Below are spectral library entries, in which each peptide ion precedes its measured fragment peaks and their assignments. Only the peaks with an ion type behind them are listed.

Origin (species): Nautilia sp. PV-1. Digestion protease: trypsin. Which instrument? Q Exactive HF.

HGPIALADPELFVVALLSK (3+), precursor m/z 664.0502
120.0804 644 imm. F
199.1067 405 internal PE-CO
227.1017 601 internal PE
234.1437 377 y2
347.2272 161 y3
436.7317 183 b9²⁺
460.3102 188 y4
476.2598 453 b5
531.3448 156 y5
589.3426 216 b6
599.3618 123 y11-H2O²⁺
608.3688 144 y11²⁺
630.4142 678 y6
729.4824 772 y7
775.4055 977 b8
876.5486 742 y8
989.6424 149 y9
1001.5006 999 b10
1114.5834 437 b11
Estimated confidence: 99%

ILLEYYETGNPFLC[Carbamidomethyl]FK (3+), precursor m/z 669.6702
120.0808 317 imm. F
129.1021 91 y1-H2O
136.0756 557 imm. Y
147.1125 115 y1
199.1802 802 a2
215.1383 95 internal LE-CO
217.1333 248 internal PF-CO
227.1752 663 b2
243.1331 400 internal LE
245.1269 101 internal PF
265.1182 118 internal EY-CO
273.1188 87 internal TGN
293.1129 104 internal EY
294.1808 130 y2
299.1401 85 internal YY-CO
327.1331 115 internal YY
340.2592 118 b3
356.2174 108 internal LLE
406.2103 335 y6²⁺
454.2104 400 y3
567.2934 405 y4
714.3618 303 y5
811.4155 999 y6
Estimated confidence: 99%

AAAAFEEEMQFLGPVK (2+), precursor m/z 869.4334
115.0865 134 a2
120.0806 395 imm. F
129.1019 177 y1-H2O
130.0858 132 y1-NH3
143.0810 405 b2
147.1128 150 y1
214.1183 999 b3
259.0921 143 internal EE
285.1544 413 b4
343.2325 204 y3
382.2434 124 y4-H2O
400.2534 683 y4
513.3393 214 y5
660.4072 210 y6
1048.5443 389 y9
1177.5883 496 y10
1306.6266 645 y11
1453.6864 414 y12
Estimated confidence: 99%